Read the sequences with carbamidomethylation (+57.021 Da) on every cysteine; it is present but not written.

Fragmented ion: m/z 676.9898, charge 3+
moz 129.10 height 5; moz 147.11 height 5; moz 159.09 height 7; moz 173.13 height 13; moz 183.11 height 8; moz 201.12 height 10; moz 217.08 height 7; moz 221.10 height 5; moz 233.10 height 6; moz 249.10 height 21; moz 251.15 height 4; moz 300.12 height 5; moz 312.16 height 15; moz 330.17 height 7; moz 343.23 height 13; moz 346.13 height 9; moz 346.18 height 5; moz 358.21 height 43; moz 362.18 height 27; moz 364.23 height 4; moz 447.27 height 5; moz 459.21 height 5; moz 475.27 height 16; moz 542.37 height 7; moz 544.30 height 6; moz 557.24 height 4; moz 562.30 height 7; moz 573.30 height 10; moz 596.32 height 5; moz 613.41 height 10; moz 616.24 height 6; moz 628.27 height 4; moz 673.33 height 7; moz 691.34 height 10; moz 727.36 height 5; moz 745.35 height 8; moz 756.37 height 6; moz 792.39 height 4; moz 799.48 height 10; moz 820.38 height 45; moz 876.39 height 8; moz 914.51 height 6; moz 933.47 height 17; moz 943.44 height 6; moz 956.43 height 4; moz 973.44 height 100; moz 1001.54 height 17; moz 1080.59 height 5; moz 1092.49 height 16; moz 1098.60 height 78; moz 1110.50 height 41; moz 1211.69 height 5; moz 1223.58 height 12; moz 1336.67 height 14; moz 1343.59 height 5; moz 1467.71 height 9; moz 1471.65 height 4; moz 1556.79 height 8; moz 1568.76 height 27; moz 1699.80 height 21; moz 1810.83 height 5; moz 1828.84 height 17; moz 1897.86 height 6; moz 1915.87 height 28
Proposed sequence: LSEMTMLLHPMGDSQPGGK (firm)
Mass error: -0.1 ppm
Intensity explained: 54%
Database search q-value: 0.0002
Protein match: Chromatin complexes subunit BAP18-like (LOC113499143, A0A7E5W4W6)
Location: 22-40
Residues whose order the peaks leave open: G12-D13, S14-Q15, P16-G18
Peaks accounted for: y10 = 973.44, y4 = 358.21, y11 = 1110.50, y18 = 1915.87, y15 = 1568.76, y16 = 1699.80, y17 = 1828.84, y11-H2O = 1092.49, b3-H2O = 312.16, y13 = 1336.67, a2 = 173.13, y12 = 1223.58, b2 = 201.12, y6 = 573.30, y14 = 1467.71, y9 = 876.39, y8 = 745.35, b2-H2O = 183.11, int. SE = 217.08, b3 = 330.17, int. PMGDSQ = 616.24, int. MT = 233.10, y18-H2O = 1897.86, int. TML = 346.18, y1-H2O = 129.10, y1 = 147.11, y17-H2O = 1810.83, int. LLH = 364.23, int. LH = 251.15

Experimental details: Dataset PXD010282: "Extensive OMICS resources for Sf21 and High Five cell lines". Species in the dataset: Spodoptera frugiperda and Trichoplusia ni. Peptides were generated by digestion with trypsin. Where isotope peaks gave a fragment's charge, it was converted to its singly charged m/z.